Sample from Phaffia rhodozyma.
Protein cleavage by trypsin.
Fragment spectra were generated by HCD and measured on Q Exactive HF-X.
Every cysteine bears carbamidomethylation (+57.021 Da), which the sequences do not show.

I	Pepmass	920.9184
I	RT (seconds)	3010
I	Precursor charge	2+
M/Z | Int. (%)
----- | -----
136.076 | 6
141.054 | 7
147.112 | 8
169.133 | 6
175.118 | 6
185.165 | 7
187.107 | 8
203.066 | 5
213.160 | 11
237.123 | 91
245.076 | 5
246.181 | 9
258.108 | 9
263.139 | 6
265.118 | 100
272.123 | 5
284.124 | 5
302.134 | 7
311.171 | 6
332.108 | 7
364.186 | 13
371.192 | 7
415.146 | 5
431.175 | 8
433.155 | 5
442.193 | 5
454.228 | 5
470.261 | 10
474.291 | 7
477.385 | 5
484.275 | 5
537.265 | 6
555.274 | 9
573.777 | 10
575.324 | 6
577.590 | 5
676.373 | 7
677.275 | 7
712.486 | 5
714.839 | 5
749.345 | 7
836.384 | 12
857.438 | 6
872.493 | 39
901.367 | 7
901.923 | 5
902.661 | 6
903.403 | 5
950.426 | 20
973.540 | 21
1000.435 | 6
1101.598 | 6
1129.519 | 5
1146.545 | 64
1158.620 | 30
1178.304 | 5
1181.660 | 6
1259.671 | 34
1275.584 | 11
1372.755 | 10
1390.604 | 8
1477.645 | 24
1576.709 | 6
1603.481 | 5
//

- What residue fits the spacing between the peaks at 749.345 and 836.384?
  Peak-to-peak difference 87.039; matches serine (S), residue mass 87.032.

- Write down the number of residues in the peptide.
  A total of 16 residues.

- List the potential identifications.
  TYVSDEPVNSCDEVVK
Probability: 0.99
Alternative assignments: -

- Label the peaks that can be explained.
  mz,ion
136.08,imm(Y)
147.11,y1
187.11,internal VS
203.07,internal SD
237.12,a2
245.08,internal DE
246.18,y2
263.14,internal YV
265.12,b2
284.12,internal VSD-H2O
302.13,internal VSD
311.17,internal PVN
332.11,internal SDE
364.19,b3
431.18,internal VSDE
474.29,y4
573.78,y10++
677.28,b6-H2O
749.35,y6
836.38,y7
950.43,y8
1129.52,y10-NH3
1146.55,y10
1275.58,y11
1390.60,y12
1477.65,y13
1576.71,y14

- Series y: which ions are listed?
  y1, y2, y4, y6, y7, y8, y10, y11, y12, y13 and y14.

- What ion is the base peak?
  What appears at m/z 265.118 is b2, namely the first 2 residues (TY), charge 1+.

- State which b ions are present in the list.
  b2 and b3.